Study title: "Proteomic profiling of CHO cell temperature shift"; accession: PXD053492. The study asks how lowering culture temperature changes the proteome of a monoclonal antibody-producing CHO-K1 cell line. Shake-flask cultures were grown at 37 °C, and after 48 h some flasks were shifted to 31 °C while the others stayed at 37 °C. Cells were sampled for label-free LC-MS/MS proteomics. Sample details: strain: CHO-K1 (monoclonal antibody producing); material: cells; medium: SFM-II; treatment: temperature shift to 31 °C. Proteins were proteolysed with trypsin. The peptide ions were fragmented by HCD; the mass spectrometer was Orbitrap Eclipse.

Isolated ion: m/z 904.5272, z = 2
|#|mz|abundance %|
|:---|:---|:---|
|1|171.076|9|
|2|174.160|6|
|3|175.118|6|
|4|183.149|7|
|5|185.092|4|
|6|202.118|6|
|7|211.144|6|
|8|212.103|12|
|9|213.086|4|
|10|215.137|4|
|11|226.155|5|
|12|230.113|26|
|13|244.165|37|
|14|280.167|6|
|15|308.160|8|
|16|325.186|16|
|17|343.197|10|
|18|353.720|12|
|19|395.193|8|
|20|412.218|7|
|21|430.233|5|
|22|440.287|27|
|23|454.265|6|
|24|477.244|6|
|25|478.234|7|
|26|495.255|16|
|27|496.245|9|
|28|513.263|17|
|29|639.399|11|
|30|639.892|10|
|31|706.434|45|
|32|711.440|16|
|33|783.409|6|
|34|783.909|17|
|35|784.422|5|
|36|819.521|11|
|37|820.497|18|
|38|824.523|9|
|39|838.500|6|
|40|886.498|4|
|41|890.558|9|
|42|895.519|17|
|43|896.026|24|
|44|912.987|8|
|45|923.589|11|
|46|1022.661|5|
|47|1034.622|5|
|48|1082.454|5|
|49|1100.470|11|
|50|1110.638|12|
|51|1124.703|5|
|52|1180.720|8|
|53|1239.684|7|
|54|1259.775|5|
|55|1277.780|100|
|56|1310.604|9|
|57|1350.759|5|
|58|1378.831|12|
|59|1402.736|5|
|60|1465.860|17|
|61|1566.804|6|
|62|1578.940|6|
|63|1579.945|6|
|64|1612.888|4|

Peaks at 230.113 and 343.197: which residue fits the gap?
The gap amounts to 113.084; the matching residue is leucine or isoleucine (L/I) at residue mass 113.084.

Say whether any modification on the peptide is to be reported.
No, there is none to report.

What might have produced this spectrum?
QTLSTPGTVVLGTIPVPK - 0.99

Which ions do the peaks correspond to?
- internal IP-CO, 183.15
- a2+, 202.12
- internal IP, 211.14
- b2-H2O+, 212.10
- b2-NH3+, 213.09
- internal TL, 215.14
- y2-H2O+, 226.16
- b2+, 230.11
- y2+, 244.17
- b3-H2O+, 325.19
- b3+, 343.20
- b4-H2O+, 412.22
- b4+, 430.23
- y4+, 440.29
- internal PGTVV, 454.27
- b5-H2O+, 513.26
- y13++, 639.40
- y7+, 711.44
- y8+, 824.52
- precursor-H2O++, 895.52
- precursor-NH3++, 896.03
- y9+, 923.59
- y10+, 1022.66
- y12+, 1180.72
- y13-H2O+, 1259.78
- y13+, 1277.78
- b14-H2O+, 1350.76
- y14+, 1378.83
- y15+, 1465.86
- y16+, 1578.94
- y16+ 13C, 1579.95

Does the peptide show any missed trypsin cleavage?
No site was missed.

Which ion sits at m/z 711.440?
That's y7+ at m/z 711.440, in other words the last 7 residues (GTIPVPK), charge 1+.